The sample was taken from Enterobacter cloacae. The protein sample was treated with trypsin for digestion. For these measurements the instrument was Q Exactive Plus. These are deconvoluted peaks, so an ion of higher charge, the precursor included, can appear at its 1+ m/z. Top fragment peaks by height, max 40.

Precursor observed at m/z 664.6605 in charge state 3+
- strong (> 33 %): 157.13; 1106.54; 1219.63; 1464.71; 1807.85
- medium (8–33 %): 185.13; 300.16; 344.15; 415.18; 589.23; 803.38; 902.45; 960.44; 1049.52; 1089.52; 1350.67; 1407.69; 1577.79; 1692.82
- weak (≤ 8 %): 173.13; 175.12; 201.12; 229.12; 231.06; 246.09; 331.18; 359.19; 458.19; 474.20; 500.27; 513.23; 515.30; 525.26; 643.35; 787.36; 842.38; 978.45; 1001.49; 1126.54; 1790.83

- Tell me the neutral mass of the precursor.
  Result 1990.960 Da; calc: (m/z − 1.00728) × 3.

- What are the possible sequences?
    ALDDLGGMIGFVC[Carbamidomethyl]QRPDK [99%]

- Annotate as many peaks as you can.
  - y3 +PDK, 359.19
- y4 +R, 515.30
- y5 +Q, 643.35
- y6 +C[Carbamidomethyl], 803.38
- y7 +V, 902.45
- y8 +F, 1049.52
- y8^2, 525.26
- y9 +G, 1106.54
- y10 +I, 1219.63
- y11 +M, 1350.67
- y12 +G, 1407.69
- y13 +G, 1464.71
- y14 +L, 1577.79
- y15 +D, 1692.82
- y16 +D, 1807.85
- b2 +AL, 185.13
- b3 +D, 300.16
- b4 +D, 415.18
- y9-NH3, 1089.52
- y16-NH3, 1790.83
- a2, 157.13
- internal LD-CO, 201.12
- internal LD, 229.12
- internal DD, 231.06
- internal GGM, 246.09
- internal LDD, 344.15

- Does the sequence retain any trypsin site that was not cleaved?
  There are none.

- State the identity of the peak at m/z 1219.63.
  m/z 1219.63 represents y10, namely the last 10 residues (IGFVCQRPDK), charge 1+.

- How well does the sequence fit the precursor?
  We calculate m/z 664.6608, so the error is -0.4 ppm.

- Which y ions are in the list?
  y3, y4, y5, y6, y7, y8, y9, y10, y11, y12, y13, y14, y15 and y16.